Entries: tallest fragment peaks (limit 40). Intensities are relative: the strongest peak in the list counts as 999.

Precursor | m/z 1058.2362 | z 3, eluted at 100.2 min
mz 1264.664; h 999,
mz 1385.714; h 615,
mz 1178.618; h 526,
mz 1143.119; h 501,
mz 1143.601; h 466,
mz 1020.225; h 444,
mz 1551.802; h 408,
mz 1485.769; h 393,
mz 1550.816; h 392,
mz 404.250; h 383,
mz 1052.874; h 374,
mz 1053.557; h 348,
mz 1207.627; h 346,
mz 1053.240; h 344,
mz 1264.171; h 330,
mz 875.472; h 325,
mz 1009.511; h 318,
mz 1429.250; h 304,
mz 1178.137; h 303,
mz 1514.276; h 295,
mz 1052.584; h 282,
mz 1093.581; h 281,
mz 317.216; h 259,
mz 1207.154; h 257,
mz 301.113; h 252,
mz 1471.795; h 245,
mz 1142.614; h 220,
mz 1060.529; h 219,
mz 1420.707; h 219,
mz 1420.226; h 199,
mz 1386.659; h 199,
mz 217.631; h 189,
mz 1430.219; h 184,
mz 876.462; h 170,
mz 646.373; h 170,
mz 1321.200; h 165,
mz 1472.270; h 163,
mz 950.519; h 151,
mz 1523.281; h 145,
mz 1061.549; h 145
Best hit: DYQRLLQTIAVLEAQRSQAVQDLESLGK
Match confidence: 0.60
Competing matches: something else (prob. 0.40)
Precursor neutral mass: 3171.687 Da
Peak annotations: 317.216 (y3) | 404.250 (y4) | 646.373 (y6) | 1142.614 (b20^2) | 1143.119 (b20^2 13C) | 1264.171 (b22^2) | 1420.226 (b25-NH3^2)

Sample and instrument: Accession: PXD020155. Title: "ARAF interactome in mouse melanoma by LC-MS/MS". Taxon: Mus musculus. Sample details: strain: NRAS-mutated mouse melanoma cells; material: cultured melanoma cells; medium: HAM F-12 with 10% fetal bovine serum; extract: anti-ARAF immunoprecipitation, on-bead tryptic digest. Protease for the digest: trypsin. Instrument and fragmentation method: Q Exactive HF-X, HCD.